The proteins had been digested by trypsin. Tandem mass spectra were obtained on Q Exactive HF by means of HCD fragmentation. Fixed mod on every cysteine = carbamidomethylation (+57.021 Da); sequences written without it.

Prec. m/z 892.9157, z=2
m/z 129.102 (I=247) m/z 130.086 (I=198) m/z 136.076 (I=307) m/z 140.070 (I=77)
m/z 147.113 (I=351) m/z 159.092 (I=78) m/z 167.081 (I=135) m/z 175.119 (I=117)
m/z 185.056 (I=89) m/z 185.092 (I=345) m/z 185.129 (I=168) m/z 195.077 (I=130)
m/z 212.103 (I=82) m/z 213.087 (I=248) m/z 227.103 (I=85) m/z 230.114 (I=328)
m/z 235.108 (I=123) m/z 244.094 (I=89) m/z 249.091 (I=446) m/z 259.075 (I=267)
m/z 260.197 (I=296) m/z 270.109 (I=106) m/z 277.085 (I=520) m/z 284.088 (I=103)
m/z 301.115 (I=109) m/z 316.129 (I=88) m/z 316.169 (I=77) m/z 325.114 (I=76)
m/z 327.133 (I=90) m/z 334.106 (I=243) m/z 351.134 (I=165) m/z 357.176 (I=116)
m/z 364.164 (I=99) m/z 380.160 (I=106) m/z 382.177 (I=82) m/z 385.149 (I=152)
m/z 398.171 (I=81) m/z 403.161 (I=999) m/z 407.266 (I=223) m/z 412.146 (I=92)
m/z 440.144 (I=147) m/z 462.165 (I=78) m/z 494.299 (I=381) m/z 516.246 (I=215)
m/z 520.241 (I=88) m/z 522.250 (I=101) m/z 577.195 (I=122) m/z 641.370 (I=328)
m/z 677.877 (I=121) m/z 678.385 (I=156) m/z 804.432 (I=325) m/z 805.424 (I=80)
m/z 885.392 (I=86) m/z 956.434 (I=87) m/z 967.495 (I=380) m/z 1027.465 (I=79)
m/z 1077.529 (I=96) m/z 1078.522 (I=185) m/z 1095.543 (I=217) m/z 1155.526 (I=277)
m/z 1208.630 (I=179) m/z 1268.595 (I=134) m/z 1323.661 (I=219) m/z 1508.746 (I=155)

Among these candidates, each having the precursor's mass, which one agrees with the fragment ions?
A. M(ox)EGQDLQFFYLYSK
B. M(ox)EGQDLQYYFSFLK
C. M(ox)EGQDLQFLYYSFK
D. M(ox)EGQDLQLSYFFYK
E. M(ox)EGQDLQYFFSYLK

Option B: M(ox)EGQDLQYYFSFLK. Match counts for b and y ions: 10 for A, 15 for B, 10 for C, 10 for D and 12 for E.

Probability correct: 99%
Assignments: {"b2+": 277.085, "a2+": 249.091, "y4+": 494.299, "y7+": 967.495, "y1+": 147.113, "y5+": 641.370, "y6+": 804.432, "Imm-Y": 136.076, "y2+": 260.197, "b2-H2O+": 259.075, "b2-CH4SO+": 213.087, "y1-H2O+": 129.102, "b3+": 334.106, "y3+": 407.266, "y10+": 1323.661, "y8+": 1095.543, "y1-NH3+": 130.086, "y8-NH3+": 1078.522, "y9+": 1208.630, "y12+": 1508.746, "int(FS)": 235.108, "b5+": 577.195, "int(QDL)": 357.176, "int(GQD)": 301.115, "b3-CH4SO+": 270.109, "int(FSF-H2O)": 364.164, "y8-H2O+": 1077.529, "int(YY)": 327.133, "int(QD)": 244.094, "int(DLQY)": 520.241, "int(FSF)": 382.177, "b4-CH4SO+": 398.171, "b4+": 462.165}